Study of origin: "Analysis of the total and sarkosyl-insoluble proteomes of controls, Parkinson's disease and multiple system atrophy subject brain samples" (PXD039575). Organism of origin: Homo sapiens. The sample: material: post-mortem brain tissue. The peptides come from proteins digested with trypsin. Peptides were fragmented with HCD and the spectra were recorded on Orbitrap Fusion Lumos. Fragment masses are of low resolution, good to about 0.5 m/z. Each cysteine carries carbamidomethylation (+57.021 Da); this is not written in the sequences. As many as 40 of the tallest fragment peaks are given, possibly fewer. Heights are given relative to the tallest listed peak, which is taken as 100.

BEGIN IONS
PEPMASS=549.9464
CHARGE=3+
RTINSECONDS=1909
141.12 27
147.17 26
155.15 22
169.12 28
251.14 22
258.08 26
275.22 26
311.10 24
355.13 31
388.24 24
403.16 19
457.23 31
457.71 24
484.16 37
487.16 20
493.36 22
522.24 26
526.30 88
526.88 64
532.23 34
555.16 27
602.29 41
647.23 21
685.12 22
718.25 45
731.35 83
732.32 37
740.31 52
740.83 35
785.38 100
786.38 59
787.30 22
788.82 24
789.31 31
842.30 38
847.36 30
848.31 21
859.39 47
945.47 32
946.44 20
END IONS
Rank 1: APGAEEYAQQ(deam)DVLKK
Reliability: 95%
PTMs: deamidation on Q10
Formula: C72H114N18O26
Calculated mass: 1646.8152 Da
Intensity explained: 48%
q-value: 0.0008
Protein: 2',3'-cyclic-nucleotide 3'-phosphodiesterase (CNP, P09543)
Observed mass: 1646.817 Da
Order not shown by the fragments: G3-E6
Peak assignments:
* 141.12 = a(2)
* 147.17 = y(1)
* 169.12 = b(2)
* 258.08 = y(2)-NH3
* 275.22 = y(2)
* 311.10 = y(8) 3+
* 388.24 = y(3)
* 487.16 = y(4)
* 526.30 = y(14) 3+
* 555.16 = b(6)
* 602.29 = y(5)
* 718.25 = b(7)
* 731.35 = y(6)
* 732.32 = y(6) isotope
* 740.31 = y(13) 2+
* 788.82 = y(14) 2+
* 789.31 = b(8)
* 859.39 = y(7)